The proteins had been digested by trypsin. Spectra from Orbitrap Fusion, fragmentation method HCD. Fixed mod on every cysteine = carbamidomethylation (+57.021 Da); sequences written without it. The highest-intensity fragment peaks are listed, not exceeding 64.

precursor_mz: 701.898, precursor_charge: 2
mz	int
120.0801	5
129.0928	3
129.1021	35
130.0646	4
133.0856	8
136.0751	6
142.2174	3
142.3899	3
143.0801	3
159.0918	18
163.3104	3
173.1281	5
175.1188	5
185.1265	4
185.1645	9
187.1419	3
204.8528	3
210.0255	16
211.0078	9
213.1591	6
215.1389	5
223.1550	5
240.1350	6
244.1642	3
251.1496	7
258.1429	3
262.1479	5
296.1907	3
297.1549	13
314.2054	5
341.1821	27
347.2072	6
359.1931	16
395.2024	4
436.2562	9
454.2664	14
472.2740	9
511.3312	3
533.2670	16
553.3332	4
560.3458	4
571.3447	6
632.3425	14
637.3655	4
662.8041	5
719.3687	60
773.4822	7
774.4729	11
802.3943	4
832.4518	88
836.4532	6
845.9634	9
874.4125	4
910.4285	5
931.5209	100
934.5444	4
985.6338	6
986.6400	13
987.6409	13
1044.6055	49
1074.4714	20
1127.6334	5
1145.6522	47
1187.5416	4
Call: (ac)-SKTIVLSVGEATR
Match probability: 98%
PTMs: acetylation on the N-terminus; Elemental formula: C60H107N17O21; Theoretical neutral mass: 1401.7827 Da; Share of listed intensity explained: 63%; Bonds covered: 10 of 12; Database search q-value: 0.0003
Explained peaks:
y1+ 175.12
y3+ 347.21
y5+ 533.27
y6+ 632.34
y7+ 719.37
y8+ 832.45
y9+ 931.52
y10+ 1044.61
y11+ 1145.65
b2+ 258.14
b3+ 359.19
b4+ 472.27
b5+ 571.34
b11+ 1127.63
b2-H2O+ 240.14
b3-H2O+ 341.18
b4-H2O+ 454.27
b5-H2O+ 553.33
int IV-CO 185.16
int IV 213.16
int TI 215.14
int TIV 314.21